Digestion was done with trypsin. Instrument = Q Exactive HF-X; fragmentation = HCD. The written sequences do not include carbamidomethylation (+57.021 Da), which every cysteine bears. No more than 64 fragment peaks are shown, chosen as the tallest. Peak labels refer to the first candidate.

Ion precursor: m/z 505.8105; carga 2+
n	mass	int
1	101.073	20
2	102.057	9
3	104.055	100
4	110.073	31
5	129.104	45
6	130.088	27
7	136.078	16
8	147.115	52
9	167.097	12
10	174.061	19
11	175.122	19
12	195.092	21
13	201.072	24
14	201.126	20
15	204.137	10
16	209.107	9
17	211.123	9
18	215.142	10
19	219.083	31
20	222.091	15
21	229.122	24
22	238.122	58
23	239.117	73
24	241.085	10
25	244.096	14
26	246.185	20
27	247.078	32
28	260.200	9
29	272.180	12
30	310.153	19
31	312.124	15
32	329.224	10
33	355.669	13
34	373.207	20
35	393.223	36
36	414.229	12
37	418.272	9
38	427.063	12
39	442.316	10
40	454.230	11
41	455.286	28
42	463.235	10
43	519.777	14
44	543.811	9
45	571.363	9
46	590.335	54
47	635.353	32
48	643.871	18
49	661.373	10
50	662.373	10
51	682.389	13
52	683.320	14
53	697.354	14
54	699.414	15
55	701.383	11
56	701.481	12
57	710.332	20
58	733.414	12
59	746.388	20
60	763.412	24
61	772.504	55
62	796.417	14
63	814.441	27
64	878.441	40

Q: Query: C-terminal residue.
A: The residue is lysine (K).

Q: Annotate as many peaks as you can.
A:
147.115: y1
260.200: y2
418.272: y4
772.504: y8
455.286: y9++
239.117: b2
310.153: b3
129.104: y1-H2O
130.088: y1-NH3
662.373: b7-H2O
733.414: b8-H2O
211.123: a2
110.073: imm. H

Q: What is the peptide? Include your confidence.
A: THAAIVSAIK - very strong

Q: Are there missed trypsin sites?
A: The peptide contains none.